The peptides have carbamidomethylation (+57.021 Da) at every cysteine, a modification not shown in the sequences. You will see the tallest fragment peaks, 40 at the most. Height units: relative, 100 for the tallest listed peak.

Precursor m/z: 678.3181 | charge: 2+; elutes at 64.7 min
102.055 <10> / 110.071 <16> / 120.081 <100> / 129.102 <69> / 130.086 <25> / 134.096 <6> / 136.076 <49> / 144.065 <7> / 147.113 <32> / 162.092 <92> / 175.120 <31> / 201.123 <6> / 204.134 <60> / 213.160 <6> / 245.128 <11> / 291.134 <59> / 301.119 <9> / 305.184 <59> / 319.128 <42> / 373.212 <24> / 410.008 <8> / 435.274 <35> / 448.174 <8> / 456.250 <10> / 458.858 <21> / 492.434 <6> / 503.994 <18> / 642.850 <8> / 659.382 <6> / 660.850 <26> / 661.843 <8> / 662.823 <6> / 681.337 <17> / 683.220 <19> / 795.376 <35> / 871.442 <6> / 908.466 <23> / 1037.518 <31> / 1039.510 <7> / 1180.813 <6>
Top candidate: [+42.0106]-FEELNMDLFR
Est. probability: 0.99
Lower-ranked matches: none in contention
Mods: acetylation on the N-terminus
Chemical formula: C61H90N14O19S
Intensity explained: 48%
Bonds covered: 6 of 9
Taxon: Homo sapiens
Precursor neutral mass: 1354.622 Da
Annotation: Imm-E (102.055), Imm-F (120.081), a1 (162.092), y1 (175.120), a2 (291.134), b2-H2O (301.119), b2 (319.128), y3 (435.274), b3 (448.174), y5 (681.337), y6 (795.376), y7 (908.466), y8 (1037.518)

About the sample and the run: Origin (species): Homo sapiens. The proteins underwent trypsin digestion. Fragmented by HCD.